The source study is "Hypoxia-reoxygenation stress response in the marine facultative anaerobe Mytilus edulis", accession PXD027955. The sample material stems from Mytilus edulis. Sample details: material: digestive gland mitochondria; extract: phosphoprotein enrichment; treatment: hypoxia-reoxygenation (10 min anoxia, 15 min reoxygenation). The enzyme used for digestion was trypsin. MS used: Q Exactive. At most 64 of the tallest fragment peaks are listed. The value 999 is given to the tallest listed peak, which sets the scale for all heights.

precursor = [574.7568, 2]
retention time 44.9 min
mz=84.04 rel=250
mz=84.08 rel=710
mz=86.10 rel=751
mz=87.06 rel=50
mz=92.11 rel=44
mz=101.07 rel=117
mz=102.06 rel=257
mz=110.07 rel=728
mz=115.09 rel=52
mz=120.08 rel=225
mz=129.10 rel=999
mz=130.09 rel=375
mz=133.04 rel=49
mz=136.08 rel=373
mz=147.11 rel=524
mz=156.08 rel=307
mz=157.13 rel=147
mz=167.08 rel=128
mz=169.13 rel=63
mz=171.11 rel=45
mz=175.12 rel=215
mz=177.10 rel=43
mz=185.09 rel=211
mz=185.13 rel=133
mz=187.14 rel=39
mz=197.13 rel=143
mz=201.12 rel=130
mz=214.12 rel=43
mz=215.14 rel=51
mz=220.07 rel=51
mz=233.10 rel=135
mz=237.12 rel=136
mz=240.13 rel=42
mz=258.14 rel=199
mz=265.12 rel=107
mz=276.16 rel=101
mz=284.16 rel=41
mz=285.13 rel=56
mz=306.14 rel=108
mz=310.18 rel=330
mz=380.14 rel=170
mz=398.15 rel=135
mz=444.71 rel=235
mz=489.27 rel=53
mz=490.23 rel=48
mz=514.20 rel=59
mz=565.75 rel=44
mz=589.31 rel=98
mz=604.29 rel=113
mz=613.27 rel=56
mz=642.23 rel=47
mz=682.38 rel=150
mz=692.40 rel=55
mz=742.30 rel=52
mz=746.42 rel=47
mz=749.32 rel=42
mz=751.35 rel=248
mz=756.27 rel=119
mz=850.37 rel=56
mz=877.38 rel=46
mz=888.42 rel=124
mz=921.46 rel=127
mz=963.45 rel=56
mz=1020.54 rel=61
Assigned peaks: 147.11 (y1+ +K) | 276.16 (y2+ +E) | 489.27 (y4+ +NV) | 604.29 (y5+ +D) | 751.35 (y6+ +F) | 888.42 (y7+ +H) | 444.71 (y7++) | 398.15 (b3+ +EMH) | 129.10 (y1-H2O+) | 130.09 (y1-NH3+) | 258.14 (y2-H2O+) | 380.14 (b3-H2O+) | 642.23 (b5-H2O+) | 756.27 (b6-H2O+) | 102.06 (a1+) | 233.10 (a2+) | 565.75 (precursor-H2O++) | 514.20 (int(HFDN)) | 84.04 (imm(E-H2O)) | 84.08 (imm(K-NH3)) | 87.06 (imm(N)) | 110.07 (imm(H)) | 120.08 (imm(F))
Rank 1: EMHFDNVEK, 99%
Mods: none | Elemental formula: C49H73N13O17S | Calculated mass: 1147.4968 Da | Protein: Transglutaminase-like domain-containing protein (MEDL_2369, A0A8S3PUC9) | Residues: 697-705 | Precursor neutral mass: 1147.499 Da | Stretches of unproven order: E1-M2, N6-V7